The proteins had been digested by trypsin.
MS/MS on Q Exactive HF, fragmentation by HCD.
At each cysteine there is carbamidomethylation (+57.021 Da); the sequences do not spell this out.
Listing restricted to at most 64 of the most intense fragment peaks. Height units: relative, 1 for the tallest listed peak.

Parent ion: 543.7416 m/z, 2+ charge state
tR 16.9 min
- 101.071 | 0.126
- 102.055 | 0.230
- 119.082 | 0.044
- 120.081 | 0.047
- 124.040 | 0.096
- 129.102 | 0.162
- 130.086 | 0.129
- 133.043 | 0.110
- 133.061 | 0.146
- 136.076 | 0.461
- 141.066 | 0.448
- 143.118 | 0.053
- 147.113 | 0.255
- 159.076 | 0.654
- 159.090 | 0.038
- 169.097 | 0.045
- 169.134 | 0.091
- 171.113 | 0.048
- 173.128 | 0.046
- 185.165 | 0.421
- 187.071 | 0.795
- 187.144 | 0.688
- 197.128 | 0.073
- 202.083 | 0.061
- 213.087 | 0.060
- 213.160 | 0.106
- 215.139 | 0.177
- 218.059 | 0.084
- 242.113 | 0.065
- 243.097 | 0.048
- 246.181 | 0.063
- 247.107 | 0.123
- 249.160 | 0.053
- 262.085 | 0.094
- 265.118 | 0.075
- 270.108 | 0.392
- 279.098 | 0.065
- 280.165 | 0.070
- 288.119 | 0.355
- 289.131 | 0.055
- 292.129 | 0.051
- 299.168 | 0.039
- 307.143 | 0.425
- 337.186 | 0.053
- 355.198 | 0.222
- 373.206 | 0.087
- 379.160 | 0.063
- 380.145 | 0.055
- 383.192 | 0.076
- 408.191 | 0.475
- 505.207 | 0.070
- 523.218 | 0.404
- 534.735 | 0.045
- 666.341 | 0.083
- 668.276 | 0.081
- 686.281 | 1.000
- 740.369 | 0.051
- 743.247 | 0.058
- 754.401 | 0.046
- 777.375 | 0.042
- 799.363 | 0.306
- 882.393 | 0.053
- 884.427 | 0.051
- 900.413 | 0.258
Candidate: GETLYDTCK
Match confidence: 99%
Mods: only the fixed ones; Elemental formula: C45H71N11O18S; Precursor error: -1.2 ppm; Matched intensity: 70%; Backbone bonds with an ion: 7 of 8; Precursor neutral mass: 1085.469 Da
Fragment assignments: 147.113 is y1; 307.143 is y2; 408.191 is y3; 523.218 is y4; 686.281 is y5; 799.363 is y6; 900.413 is y7; 187.071 is b2; 288.119 is b3; 129.102 is y1-H2O; 130.086 is y1-NH3; 289.131 is y2-H2O; 505.207 is y4-H2O; 668.276 is y5-H2O; 270.108 is b3-H2O; 383.192 is b4-H2O; 159.076 is a2; 534.735 is parent-H2O++; 187.144 is int(TL-CO); 197.128 is int(TL-H2O); 215.139 is int(TL); 262.085 is int(TC); 279.098 is int(YD); 380.145 is int(YDT); 102.055 is E immonium; 133.043 is C(cam) immonium; 136.076 is Y immonium